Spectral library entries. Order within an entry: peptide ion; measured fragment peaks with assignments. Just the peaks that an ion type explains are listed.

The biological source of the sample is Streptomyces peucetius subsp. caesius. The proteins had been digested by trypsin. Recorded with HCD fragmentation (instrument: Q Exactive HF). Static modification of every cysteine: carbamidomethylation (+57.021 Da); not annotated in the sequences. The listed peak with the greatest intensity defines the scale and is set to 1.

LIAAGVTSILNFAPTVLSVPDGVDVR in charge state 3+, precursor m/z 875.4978
181.097 | 0.25 internal PT-H2O
185.128 | 0.03 internal IA
185.165 | 0.02 internal VL-CO
199.108 | 0.10 internal PT
199.181 | 0.19 a2
200.105 | 0.02 internal AAG
201.124 | 0.05 internal VT
213.160 | 0.02 internal VL
227.175 | 0.15 b2
228.134 | 0.04 internal LN
256.167 | 0.02 internal IAA
262.118 | 0.03 internal NF
274.188 | 0.78 y2
280.166 | 0.17 internal PTV-H2O
298.176 | 0.11 internal PTV
298.213 | 0.10 b3
299.173 | 0.05 internal AAGV
313.186 | 0.04 internal IAAG
333.157 | 0.03 internal NFA
341.219 | 0.03 internal ILN
369.254 | 0.04 b4
379.196 | 0.03 y7^2
389.215 | 0.03 y3
411.263 | 0.05 internal PTVL
426.272 | 0.03 b5
446.240 | 0.03 internal LNFA
484.204 | 0.03 internal PDGVD
497.348 | 0.04 a6
525.341 | 0.09 b6
545.305 | 0.42 y5
608.376 | 0.03 b7-H2O
626.387 | 0.03 b7
660.336 | 0.03 y6
695.408 | 0.06 b8-H2O
713.426 | 0.05 b8
740.361 | 0.03 y7-NH3
757.384 | 1.00 y7
808.495 | 0.06 b9-H2O
826.507 | 0.05 b9
856.454 | 0.14 y8
921.574 | 0.02 b10-H2O
939.595 | 0.03 b10
943.485 | 0.37 y9
1038.568 | 0.02 y10-H2O
1053.628 | 0.06 b11
1056.568 | 0.27 y10
1155.646 | 0.05 y11
1183.666 | 0.02 b12-NH3
1200.699 | 0.05 b12
1253.724 | 0.04 b13-H2O
1256.691 | 0.03 y12
1271.733 | 0.08 b13
1335.735 | 0.05 y13-H2O
1353.739 | 0.23 y13
1424.783 | 0.02 y14
Estimated confidence: high

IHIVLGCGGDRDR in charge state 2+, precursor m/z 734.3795
110.072 | 0.19 immonium H
112.088 | 0.08 immonium R-NH3
157.109 | 0.06 y1-H2O
158.093 | 0.07 y1-NH3
175.119 | 0.96 y1
223.155 | 0.19 a2
251.150 | 1.00 b2
272.137 | 0.08 y2-H2O
290.146 | 0.06 y2
350.222 | 0.06 internal HIV
364.234 | 0.57 b3
428.236 | 0.16 y3-H2O
435.309 | 0.06 a4
446.250 | 0.08 y3
463.304 | 0.20 b4
552.769 | 0.05 y10^2
576.390 | 0.06 b5
609.305 | 0.17 y11^2
668.831 | 0.03 y12-H2O^2
669.325 | 0.06 y12-NH3^2
677.833 | 0.13 y12^2
725.378 | 0.12 precursor-H2O^2
725.873 | 0.14 precursor-NH3^2
874.367 | 0.03 y8-H2O
875.345 | 0.12 y8-NH3
892.385 | 0.04 y8
987.456 | 0.05 y9-H2O
988.433 | 0.10 y9-NH3
1022.510 | 0.05 b10
1086.516 | 0.06 y10-H2O
1087.492 | 0.14 y10-NH3
1104.531 | 0.05 y10
1199.602 | 0.05 y11-H2O
1200.582 | 0.16 y11-NH3
1293.635 | 0.23 b12
Estimated confidence: fairly high
Other candidates: LHIVLGCGGDRDR (very low)